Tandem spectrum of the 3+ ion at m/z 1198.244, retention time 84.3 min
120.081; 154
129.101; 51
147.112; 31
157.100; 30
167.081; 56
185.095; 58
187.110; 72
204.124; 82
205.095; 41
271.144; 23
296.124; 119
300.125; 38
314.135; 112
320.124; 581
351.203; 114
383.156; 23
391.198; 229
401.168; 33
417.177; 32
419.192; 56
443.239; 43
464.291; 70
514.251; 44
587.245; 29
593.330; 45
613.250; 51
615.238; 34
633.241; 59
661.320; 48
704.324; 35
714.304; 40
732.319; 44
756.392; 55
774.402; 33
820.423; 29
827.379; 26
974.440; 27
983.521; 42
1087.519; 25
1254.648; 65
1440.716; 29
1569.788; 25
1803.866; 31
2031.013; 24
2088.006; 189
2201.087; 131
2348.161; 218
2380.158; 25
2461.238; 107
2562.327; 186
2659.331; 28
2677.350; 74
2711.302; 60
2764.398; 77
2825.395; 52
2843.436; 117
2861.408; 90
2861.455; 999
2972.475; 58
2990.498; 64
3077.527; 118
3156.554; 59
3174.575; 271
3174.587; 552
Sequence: FGDVPSEPSDTLFLGNLSFEADRDNLYEIFGK
Assignment confidence: 0.99
Chemical formula: C163H238N38O54 | Intensity explained: 61% | Bonds covered: 21 of 31 | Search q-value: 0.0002 | Observed mass: 3591.710 Da | Residues whose order the peaks leave open: F1-G2, S6-E7, P8-S9, N16-L17, S18-E20, A21-D22, R23-D24, N25-L26, F30-G31
Interpreted peaks: b3 at 320.124, y28 at 3174.575, a4 at 391.198, y20 at 2348.161, y18 at 2088.006, y22 at 2562.327, imm F at 120.081, y19 at 2201.087, int(PSE-H2O) at 296.124, y27 at 3077.527, y25-H2O at 2843.436, y3 at 351.203, int(PSE) at 314.135, y21 at 2461.238, y25 at 2861.408, y23 at 2677.350, y2-NH3 at 187.110, y4 at 464.291, y10 at 1254.648, y28-H2O at 3156.554, y26-H2O at 2972.475, b4 at 419.192, y6 at 756.392, int(PSEPSD) at 613.250, y1-H2O at 129.101, int(PSDTLF) at 661.320, y5 at 593.330, b7 at 732.319, int(PSDTL) at 514.251, y8 at 983.521, b2 at 205.095, b7-H2O at 714.304, a7 at 704.324, int(SEPS) at 401.168, y15 at 1803.866, y1 at 147.112, y12 at 1440.716, y23-H2O at 2659.331, y17 at 2031.013

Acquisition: Enzyme used for proteolysis: trypsin.